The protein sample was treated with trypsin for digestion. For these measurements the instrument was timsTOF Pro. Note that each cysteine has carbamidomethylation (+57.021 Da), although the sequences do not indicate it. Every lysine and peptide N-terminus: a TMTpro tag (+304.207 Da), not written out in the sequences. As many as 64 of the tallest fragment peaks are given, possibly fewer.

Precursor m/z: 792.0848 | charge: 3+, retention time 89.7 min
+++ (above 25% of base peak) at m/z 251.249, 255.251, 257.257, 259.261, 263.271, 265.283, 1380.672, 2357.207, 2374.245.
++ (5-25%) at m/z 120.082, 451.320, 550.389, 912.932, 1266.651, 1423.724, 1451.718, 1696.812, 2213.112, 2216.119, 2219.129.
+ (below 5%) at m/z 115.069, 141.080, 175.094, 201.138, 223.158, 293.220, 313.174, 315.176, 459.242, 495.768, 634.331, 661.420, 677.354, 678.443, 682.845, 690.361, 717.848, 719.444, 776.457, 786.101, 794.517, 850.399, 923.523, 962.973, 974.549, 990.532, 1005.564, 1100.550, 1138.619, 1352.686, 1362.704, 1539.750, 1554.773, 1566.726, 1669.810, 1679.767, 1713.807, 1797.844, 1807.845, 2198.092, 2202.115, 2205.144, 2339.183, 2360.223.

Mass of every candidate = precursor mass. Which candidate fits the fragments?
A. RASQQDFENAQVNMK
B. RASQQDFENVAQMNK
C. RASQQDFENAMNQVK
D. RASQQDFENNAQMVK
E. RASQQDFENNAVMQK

It's C: RASQQDFENAMNQVK.

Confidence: 0.99
Annotated peaks: 120.082 = imm F | 451.320 = y1 | 495.768 = b6^2 | 550.389 = y2 | 661.420 = y3-17 | 678.443 = y3 | 717.848 = b10-17^2 | 912.932 = b13^2 | 923.523 = y5 | 990.532 = b6 | 1266.651 = b8 | 1352.686 = a9 | 1380.672 = b9 | 1423.724 = a10 | 1451.718 = b10 | 1679.767 = b12-17 | 1696.812 = b12 | 1807.845 = b13-17 | 2374.245 = precursor